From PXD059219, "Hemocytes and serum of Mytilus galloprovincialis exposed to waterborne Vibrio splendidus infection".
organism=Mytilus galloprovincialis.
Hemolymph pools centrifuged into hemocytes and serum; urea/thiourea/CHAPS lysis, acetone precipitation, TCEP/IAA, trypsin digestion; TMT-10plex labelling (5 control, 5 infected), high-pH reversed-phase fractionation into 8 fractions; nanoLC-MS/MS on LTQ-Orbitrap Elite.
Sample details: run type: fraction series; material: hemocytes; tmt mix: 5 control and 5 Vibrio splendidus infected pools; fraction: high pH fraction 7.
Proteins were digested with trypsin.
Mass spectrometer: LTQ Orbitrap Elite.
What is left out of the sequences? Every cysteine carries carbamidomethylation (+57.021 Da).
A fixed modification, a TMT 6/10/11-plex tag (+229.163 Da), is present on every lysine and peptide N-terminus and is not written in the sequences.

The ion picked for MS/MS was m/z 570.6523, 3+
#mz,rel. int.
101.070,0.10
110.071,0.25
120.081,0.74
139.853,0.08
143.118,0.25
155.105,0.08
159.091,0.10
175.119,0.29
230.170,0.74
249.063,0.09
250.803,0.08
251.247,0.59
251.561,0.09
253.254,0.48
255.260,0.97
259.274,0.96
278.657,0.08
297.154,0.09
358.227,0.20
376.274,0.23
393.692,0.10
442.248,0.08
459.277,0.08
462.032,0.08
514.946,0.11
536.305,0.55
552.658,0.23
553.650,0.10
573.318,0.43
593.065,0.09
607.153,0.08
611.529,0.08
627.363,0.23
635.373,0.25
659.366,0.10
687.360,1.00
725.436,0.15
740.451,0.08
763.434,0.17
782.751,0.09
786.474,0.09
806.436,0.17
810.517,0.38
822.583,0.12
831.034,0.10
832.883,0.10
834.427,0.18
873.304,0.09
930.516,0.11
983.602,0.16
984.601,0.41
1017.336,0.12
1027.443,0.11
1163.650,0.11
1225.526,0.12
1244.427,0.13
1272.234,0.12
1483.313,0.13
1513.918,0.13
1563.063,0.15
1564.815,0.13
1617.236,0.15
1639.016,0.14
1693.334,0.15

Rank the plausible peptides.
1. QTNNFLQVCK, 0.99

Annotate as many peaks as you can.
y1 = 376.274, y2 = 536.305, y3 = 635.373, y4 = 763.434, b1 = 358.227, b2 = 459.277, b3 = 573.318, b4 = 687.360, b5 = 834.427, b2-NH3 = 442.248, a4 = 659.366, a5 = 806.436, imm(Q) = 101.070, imm(F) = 120.081, cleaved tag = 230.170

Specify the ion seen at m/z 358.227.
Identity of m/z 358.227: b1 - the first residue (Q), charge 1+.

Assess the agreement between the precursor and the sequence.
Taking 570.6518 as the calculated m/z, the error equals +0.8 ppm.